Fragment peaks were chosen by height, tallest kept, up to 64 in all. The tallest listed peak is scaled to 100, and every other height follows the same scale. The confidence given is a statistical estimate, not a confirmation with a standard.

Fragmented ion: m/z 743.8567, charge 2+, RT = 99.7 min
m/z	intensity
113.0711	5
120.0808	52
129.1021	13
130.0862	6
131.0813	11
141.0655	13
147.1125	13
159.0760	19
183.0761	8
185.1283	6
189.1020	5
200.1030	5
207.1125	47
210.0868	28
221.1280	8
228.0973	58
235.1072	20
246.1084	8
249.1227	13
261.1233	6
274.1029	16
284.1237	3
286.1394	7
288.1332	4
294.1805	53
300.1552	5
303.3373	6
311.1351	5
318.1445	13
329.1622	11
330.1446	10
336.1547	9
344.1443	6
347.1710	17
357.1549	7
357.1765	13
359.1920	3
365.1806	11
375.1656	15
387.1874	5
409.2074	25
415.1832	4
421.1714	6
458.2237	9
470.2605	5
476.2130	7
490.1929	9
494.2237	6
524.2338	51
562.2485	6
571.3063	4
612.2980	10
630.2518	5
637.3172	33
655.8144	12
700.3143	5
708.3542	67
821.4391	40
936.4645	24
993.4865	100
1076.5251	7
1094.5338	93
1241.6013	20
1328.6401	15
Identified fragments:
147.1125	y1 +K
294.1805	y2 +F
409.2074	y3 +D
524.2338	y4 +D
637.3172	y5 +I
708.3542	y6 +A
821.4391	y7 +I
936.4645	y8 +D
993.4865	y9 +G
1094.5338	y10 +T
1241.6013	y11 +F
1328.6401	y12 +S
159.0760	b2 +GT
246.1084	b3 +S
494.2237	b5 +FT
129.1021	y1-H2O
130.0862	y1-NH3
1076.5251	y10-H2O
612.2980	y11-H2O^2
655.8144	y12-H2O^2
141.0655	b2-H2O
228.0973	b3-H2O
375.1656	b4-H2O
476.2130	b5-H2O
131.0813	a2
185.1283	internal IA
207.1125	internal SF-CO
221.1280	internal FT-CO
235.1072	internal SF
249.1227	internal FT
274.1029	internal TGD
286.1394	internal GDI
300.1552	internal DIA
318.1445	internal TSF-H2O
336.1547	internal TSF
344.1443	internal IDD
357.1765	internal GDIA
387.1874	internal TGDI
415.1832	internal AIDD
421.1714	internal FTGD
120.0808	immonium F
Suggested sequence: GTSFTGDIAIDDFK, secure, 99%
Elemental formula: C66H99N15O24 | Calculated mass: 1485.6987 Da | Explained intensity: 84% | Backbone bonds with an ion: 12 of 13 | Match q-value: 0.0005 | Species: Stylophora pistillata | Neutral mass: 1485.699 Da

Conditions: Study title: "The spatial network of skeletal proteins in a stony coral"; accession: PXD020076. Sample: Stylophora pistillata. Recorded for this sample: material: skeleton (cleaned skeletal powder); treatment: BS3 cross-linking; extract: EDTA-soluble skeletal organic matrix. Proteins were proteolysed with trypsin. The peptides were measured on Q Exactive HF.